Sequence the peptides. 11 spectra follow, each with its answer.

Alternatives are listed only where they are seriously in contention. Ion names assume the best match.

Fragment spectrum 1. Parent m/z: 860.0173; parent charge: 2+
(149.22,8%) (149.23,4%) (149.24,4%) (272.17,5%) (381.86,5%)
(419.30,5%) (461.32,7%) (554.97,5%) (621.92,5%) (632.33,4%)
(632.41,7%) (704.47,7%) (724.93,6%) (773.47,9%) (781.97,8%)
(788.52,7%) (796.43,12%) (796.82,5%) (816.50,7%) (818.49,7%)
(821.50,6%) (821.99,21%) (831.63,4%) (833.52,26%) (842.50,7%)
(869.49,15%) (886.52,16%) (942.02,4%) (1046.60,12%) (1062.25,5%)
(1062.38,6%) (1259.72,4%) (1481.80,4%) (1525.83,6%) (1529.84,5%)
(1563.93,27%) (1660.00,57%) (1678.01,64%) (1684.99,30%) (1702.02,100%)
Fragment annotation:
* 272.17 = y2
* 704.47 = y3
* 833.52 = y4
* 461.32 = b1
* 886.52 = b5
* 869.49 = b5-NH3
Potential peptides:
* [+304.2071]-RGRPDEK[+304.2071]PR (prob. 98%)

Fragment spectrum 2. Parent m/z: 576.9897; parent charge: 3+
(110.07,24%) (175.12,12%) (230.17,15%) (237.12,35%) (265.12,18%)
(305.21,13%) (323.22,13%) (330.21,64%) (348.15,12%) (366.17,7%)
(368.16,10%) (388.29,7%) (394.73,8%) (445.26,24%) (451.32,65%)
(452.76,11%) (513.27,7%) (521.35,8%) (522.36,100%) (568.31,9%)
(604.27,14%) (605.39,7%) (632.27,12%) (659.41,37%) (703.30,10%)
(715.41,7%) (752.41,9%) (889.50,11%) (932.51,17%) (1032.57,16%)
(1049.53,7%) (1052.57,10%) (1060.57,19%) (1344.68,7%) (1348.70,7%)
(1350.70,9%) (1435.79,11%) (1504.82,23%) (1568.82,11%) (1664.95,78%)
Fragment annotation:
* 451.32 = y1
* 522.36 = y2
* 932.51 = b6
* 1060.57 = b7
* 605.39 = y3-CH4SO
* 715.41 = b4-NH3
* 1032.57 = a7
* 305.21 = tag ion
Potential peptides:
* [+304.2071]-ARAEAEQM[+15.9949]AK[+304.2071] (prob. 90%)

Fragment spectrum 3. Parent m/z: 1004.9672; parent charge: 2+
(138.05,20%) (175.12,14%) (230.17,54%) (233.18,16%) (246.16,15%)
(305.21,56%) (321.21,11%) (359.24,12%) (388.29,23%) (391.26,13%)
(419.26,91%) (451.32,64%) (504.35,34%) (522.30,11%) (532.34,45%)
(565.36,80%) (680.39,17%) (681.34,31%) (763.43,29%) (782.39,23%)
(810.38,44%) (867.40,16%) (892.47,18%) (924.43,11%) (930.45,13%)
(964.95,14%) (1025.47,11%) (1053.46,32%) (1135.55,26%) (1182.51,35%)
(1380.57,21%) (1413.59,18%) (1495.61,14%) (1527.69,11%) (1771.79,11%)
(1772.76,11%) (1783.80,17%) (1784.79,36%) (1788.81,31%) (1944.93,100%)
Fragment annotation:
* 451.32 = y1
* 565.36 = y2
* 680.39 = y3
* 419.26 = b1
* 532.34 = b2
* 681.34 = b3
* 810.38 = b4
* 867.40 = b5
* 924.43 = b6
* 1053.46 = b7
* 1182.51 = b8
* 763.43 = y4-CH4SO
* 892.47 = y5-CH4SO
* 1135.55 = y8-CH4SO
* 1413.59 = y10-CH4SO
* 1380.57 = b10-CH4SO
* 391.26 = a1
* 504.35 = a2
* 782.39 = a4
* 1025.47 = a7
* 305.21 = tag ion
Potential peptides:
* [+304.2071]-NIC[+45.9877]EGGEEM[+15.9949]DNK[+304.2071] (prob. 90%)

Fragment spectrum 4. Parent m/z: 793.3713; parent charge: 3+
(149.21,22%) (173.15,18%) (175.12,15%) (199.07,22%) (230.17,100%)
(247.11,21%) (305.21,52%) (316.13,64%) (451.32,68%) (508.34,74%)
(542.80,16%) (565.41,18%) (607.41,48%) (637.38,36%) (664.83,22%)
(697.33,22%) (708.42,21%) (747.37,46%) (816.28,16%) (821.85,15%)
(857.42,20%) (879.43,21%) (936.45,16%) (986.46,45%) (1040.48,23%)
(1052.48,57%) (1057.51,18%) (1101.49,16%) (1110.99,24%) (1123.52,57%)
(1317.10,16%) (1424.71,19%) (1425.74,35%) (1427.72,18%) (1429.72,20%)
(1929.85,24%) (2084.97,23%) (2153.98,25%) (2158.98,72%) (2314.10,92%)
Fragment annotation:
* 451.32 = y1
* 508.34 = y2
* 637.38 = y3
* 708.42 = y4
* 857.42 = y5
* 986.46 = y6
* 1101.49 = y7
* 697.33 = int(C[+45.9877]K[+304.2071]D)
* 305.21 = tag ion
Potential peptides:
* [+304.2071]-M[+15.9949]C[+45.9877]K[+304.2071]DEDEC[+45.9877]AEGK[+304.2071] (prob. 90%)

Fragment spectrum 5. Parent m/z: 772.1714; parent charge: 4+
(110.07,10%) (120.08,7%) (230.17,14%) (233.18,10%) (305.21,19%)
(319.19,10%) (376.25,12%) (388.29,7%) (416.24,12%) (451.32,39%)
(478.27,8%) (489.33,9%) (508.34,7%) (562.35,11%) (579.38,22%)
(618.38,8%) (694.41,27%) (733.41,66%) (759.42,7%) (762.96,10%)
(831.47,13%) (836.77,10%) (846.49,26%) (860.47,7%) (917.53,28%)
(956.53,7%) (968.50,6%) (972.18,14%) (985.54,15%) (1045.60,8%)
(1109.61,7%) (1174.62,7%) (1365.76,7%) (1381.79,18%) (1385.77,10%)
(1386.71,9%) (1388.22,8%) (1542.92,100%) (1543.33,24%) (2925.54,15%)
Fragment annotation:
* 451.32 = y1
* 579.38 = y2
* 694.41 = y3
* 831.47 = y4
* 416.24 = y4++
* 956.53 = y10++
* 376.25 = b1
* 489.33 = b2
* 618.38 = b3
* 733.41 = b4
* 846.49 = b5
* 917.53 = b6
* 1045.60 = b7
* 1174.62 = b8
* 562.35 = y2-NH3
* 1543.33 = precursor++
* 110.07 = Imm-H
* 305.21 = tag ion
Potential peptides:
* [+304.2071]-ALEDLAQELEK[+304.2071]ENYHDQK[+304.2071] (prob. 99%)

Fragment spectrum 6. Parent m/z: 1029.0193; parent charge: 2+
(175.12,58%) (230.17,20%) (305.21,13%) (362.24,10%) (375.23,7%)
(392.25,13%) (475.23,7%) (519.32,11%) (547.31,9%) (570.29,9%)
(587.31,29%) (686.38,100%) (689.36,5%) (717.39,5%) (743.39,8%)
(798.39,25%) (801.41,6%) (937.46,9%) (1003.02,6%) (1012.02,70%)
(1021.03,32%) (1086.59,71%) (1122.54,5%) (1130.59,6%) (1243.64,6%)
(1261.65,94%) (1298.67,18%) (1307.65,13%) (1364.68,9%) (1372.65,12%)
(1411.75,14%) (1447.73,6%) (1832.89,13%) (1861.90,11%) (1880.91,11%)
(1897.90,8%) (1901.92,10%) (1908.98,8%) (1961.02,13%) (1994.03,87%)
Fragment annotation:
* 175.12 = y1
* 587.31 = y5
* 686.38 = y6
* 801.41 = y7
* 362.24 = b1
* 547.31 = b3
* 570.29 = y5-NH3
* 717.39 = b5-CH4SO
* 1307.65 = b10-CH4SO
* 519.32 = a3
* 305.21 = tag ion
Potential peptides:
* [+304.2071]-GGQM[+15.9949]SFTNLDVPSLDR (prob. 90%)

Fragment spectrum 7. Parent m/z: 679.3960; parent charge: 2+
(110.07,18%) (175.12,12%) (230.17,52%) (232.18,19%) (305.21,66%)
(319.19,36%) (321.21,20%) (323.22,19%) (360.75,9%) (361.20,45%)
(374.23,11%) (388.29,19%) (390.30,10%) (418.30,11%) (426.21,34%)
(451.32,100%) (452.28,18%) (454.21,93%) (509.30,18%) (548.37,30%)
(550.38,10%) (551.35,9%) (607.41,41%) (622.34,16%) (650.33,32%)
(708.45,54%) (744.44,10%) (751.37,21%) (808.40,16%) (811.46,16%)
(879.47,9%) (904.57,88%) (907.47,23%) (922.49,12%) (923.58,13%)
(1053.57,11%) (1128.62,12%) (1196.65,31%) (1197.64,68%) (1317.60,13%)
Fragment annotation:
* 451.32 = y1
* 550.38 = y2
* 607.41 = y3
* 708.45 = y4
* 904.57 = y6
* 454.21 = b1
* 650.33 = b3
* 751.37 = b4
* 808.40 = b5
* 907.47 = b6
* 426.21 = a1
* 622.34 = a3
* 879.47 = a6
* 305.21 = tag ion
Potential peptides:
* [+304.2071]-C[+45.9877]PVTGVK[+304.2071] (prob. 90%)

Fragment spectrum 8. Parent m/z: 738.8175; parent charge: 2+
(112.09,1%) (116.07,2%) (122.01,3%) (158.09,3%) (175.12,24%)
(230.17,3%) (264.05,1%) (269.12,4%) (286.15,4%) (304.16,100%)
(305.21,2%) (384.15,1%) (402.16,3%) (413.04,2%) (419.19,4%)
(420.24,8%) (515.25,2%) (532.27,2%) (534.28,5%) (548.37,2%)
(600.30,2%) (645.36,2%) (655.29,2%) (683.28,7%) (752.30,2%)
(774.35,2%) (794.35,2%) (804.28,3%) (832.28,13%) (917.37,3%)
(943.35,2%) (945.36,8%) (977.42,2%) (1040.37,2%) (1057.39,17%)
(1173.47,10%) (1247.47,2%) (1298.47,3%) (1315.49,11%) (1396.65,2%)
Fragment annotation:
* 175.12 = y1
* 304.16 = y2
* 419.19 = y3
* 532.27 = y4
* 645.36 = y5
* 794.35 = y6
* 943.35 = y7
* 1057.39 = y8
* 420.24 = b1
* 534.28 = b2
* 683.28 = b3
* 832.28 = b4
* 945.36 = b5
* 1173.47 = b7
* 158.09 = y1-NH3
* 286.15 = y2-H2O
* 402.16 = y3-NH3
* 515.25 = y4-NH3
* 1040.37 = y8-NH3
* 655.29 = a3
* 804.28 = a4
* 917.37 = a5
* 264.05 = int(NC[+45.9877])
* 413.04 = int(NC[+45.9877]C[+45.9877])
* 112.09 = Imm-R-NH3
* 305.21 = tag ion
Potential peptides:
* [+304.2071]-DNC[+45.9877]C[+45.9877]ILDER (prob. 90%)

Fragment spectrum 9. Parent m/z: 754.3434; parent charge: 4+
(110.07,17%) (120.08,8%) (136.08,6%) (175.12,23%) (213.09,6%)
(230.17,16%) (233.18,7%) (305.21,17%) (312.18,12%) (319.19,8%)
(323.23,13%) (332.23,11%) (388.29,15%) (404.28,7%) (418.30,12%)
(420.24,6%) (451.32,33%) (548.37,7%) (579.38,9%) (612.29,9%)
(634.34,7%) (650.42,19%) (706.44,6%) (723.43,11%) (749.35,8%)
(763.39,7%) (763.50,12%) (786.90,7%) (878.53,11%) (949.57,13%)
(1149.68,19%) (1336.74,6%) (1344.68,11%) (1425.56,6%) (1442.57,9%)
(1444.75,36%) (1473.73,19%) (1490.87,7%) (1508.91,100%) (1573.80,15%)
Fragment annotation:
* 175.12 = y1
* 312.18 = y2
* 612.29 = y5
* 749.35 = y6
* 1442.57 = y12
* 420.24 = b1
* 634.34 = b3
* 763.39 = b4
* 1344.68 = b6
* 1473.73 = b7
* 786.90 = b8++
* 110.07 = Imm-H
* 120.08 = Imm-F
* 305.21 = tag ion
Potential peptides:
* [+304.2071]-DVDEC[+45.9877]K[+304.2071]EVPDAC[+45.9877]FNHNGEHR (prob. 90%)

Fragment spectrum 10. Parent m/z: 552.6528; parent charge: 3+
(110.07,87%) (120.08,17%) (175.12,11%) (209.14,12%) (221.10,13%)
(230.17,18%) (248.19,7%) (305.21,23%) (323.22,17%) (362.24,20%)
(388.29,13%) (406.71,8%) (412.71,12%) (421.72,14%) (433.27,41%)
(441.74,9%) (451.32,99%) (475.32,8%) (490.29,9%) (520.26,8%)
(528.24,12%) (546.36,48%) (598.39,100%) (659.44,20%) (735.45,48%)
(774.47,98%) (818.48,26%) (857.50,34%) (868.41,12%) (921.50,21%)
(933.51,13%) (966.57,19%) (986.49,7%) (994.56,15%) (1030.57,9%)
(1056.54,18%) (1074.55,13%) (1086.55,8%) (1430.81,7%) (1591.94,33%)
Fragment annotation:
* 451.32 = y1
* 598.39 = y2
* 735.45 = y3
* 441.74 = y4++
* 433.27 = b1
* 546.36 = b2
* 659.44 = b3
* 774.47 = b4
* 921.50 = b5
* 818.48 = y4-CH4SO
* 933.51 = y5-CH4SO
* 857.50 = b5-CH4SO
* 994.56 = b6-CH4SO
* 110.07 = Imm-H
* 120.08 = Imm-F
* 305.21 = tag ion
Potential peptides:
* [+304.2071]-QLLDM[+15.9949]HFK[+304.2071] (prob. 99%)

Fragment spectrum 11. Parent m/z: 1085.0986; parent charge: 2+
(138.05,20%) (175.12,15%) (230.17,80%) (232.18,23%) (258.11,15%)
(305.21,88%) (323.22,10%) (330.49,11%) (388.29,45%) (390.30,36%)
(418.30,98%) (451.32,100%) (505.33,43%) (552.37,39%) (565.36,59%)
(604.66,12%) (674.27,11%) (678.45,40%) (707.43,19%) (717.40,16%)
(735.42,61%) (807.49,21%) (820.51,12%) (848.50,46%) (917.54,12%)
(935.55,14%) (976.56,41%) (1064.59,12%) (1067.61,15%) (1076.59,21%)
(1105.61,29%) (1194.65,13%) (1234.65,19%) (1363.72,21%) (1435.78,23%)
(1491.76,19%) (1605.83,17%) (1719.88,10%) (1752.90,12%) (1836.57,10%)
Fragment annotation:
* 451.32 = y1
* 565.36 = y2
* 678.45 = y3
* 807.49 = y4
* 935.55 = y5
* 1064.59 = y6
* 418.30 = b1
* 505.33 = b2
* 735.42 = b4
* 848.50 = b5
* 976.56 = b6
* 1105.61 = b7
* 1234.65 = b8
* 1491.76 = b10
* 917.54 = y5-H2O
* 390.30 = a1
* 707.43 = a4
* 820.51 = a5
* 1076.59 = precursor-NH3++
* 258.11 = int(QE)
* 305.21 = tag ion
Potential peptides:
* [+304.2071]-LSTELQEEQELNK[+304.2071] (prob. 99%)

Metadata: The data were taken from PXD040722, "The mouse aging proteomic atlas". Material from Mus musculus was analysed. The peptides come from proteins digested with trypsin. MS instrument: Orbitrap Fusion Lumos.